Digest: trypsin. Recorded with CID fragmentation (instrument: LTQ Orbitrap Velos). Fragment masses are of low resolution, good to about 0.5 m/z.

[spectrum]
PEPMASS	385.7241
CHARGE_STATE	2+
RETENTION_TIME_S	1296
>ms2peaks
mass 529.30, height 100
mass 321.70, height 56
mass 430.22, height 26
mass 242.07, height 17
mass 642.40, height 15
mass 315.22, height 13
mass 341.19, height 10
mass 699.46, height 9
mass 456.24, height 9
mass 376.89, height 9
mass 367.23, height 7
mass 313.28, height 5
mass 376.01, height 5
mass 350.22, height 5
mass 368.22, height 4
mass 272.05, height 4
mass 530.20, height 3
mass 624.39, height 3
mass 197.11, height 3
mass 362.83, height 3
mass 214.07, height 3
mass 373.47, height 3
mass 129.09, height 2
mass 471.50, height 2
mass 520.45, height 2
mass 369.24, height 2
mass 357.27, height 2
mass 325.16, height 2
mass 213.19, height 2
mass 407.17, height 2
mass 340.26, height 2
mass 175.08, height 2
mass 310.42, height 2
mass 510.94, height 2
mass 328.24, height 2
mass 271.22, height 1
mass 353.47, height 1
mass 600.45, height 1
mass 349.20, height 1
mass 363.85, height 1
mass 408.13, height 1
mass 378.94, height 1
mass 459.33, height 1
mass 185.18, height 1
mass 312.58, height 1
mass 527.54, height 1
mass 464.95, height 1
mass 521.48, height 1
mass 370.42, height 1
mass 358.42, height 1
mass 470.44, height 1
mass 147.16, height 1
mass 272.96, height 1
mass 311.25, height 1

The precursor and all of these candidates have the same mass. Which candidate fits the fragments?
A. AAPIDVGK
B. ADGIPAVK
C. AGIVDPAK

Final answer: C, AGIVDPAK. Tally of matched b and y ions: 5 for A, 6 for B and 13 for C.

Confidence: 99%
Assigned peaks: 214.07 (a3); 242.07 (b3); 315.22 (y3); 321.70 (y6 2+); 341.19 (b4); 350.22 (y7 2+); 376.89 (prec-H2O 2+); 430.22 (y4); 456.24 (b5); 529.30 (y5); 530.20 (y5 iso1); 642.40 (y6); 699.46 (y7)